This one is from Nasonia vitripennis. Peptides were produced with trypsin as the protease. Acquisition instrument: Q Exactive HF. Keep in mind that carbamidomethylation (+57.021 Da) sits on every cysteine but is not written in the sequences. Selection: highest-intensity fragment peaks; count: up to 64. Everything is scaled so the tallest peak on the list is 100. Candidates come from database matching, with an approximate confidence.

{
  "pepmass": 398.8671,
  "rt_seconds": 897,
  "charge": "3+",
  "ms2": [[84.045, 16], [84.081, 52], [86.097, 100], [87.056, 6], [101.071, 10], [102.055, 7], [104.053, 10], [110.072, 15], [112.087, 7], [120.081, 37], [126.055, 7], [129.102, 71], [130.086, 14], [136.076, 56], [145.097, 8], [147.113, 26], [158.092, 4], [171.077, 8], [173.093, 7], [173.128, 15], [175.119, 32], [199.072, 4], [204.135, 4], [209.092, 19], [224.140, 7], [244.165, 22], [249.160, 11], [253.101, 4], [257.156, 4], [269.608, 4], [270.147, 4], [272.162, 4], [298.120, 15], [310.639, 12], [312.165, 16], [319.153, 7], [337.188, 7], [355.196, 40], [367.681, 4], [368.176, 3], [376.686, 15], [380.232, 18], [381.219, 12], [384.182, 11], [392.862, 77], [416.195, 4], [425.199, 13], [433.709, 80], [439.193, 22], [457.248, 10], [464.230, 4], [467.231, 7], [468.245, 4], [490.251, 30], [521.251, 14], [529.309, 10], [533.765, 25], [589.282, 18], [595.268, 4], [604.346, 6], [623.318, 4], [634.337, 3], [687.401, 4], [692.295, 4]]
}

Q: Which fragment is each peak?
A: 175.12 -> y1 +R; 623.32 -> y4 +RYE; 312.17 -> y4++; 376.69 -> y5++ +E; 433.71 -> y6++ +N; 490.25 -> y7++ +I; 533.77 -> y8++ +S; 158.09 -> y1-NH3; 367.68 -> y5-H2O++; 368.18 -> y5-NH3++; 425.20 -> y6-NH3++; 199.07 -> b2-NH3; 101.07 -> a1; 392.86 -> parent-H2O+++; 84.05 -> immonium E-H2O; 86.10 -> immonium L/I; 87.06 -> immonium N; 102.06 -> immonium E; 112.09 -> immonium R-NH3; 136.08 -> immonium Y

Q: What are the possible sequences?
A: QSINERYER, 99%

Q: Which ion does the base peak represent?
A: m/z 86.097 is due to immonium L/I, that is, the immonium ion of leucine or isoleucine.

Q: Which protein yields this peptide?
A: Spectrin alpha chain (A0A7M7IPM5), residues 1709 to 1717; the same sequence is also encoded elsewhere (other genes: 1).

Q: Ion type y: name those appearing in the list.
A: y1, y4, y5, y6, y7 and y8.

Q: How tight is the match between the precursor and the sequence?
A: Calc. m/z 398.8669, error +0.5 ppm.